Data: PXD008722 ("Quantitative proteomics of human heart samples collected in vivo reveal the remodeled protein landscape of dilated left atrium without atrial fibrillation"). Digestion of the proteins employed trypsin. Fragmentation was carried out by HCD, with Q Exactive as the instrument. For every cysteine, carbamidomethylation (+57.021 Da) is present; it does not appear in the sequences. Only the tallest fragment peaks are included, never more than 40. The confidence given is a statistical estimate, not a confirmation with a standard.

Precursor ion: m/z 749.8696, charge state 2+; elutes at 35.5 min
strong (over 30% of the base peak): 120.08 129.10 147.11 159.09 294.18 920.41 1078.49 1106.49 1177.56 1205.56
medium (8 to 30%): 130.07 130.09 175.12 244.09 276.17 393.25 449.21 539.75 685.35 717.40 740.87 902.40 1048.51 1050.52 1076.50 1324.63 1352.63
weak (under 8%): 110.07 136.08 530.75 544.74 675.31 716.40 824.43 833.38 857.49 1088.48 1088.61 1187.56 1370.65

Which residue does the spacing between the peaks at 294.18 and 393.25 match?
The match is valine (V): gap 99.07, residue mass 99.07.

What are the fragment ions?
  120.08 immonium F
  129.10 y1-H2O
  130.09 y1-NH3
  136.08 immonium Y
  147.11 y1
  159.09 immonium W
  276.17 y2-H2O
  294.18 y2
  393.25 y3
  449.21 b3
  544.74 b9-H2O^2
  675.31 b5
  685.35 y11^2
  740.87 precursor-H2O^2
  824.43 y7
  833.38 b7
  902.40 b8-H2O
  920.41 b8
  1050.52 y9
  1078.49 a9
  1088.48 b9-H2O
  1106.49 b9
  1177.56 a10
  1205.56 b10
  1324.63 a11
  1352.63 b11

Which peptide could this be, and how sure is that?
EYRPETGSWVFK
How sure: 0.99

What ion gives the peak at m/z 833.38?
That peak, m/z 833.38, is b7: the first 7 residues (EYRPETG), charge 1+.

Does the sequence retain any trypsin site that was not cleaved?
No missed sites.

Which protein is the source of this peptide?
Nuclear pore complex protein Nup98-Nup96 (NUP98, P52948), residues 865 to 876.

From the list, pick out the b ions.
b3, b5, b7, b8, b9, b10 and b11.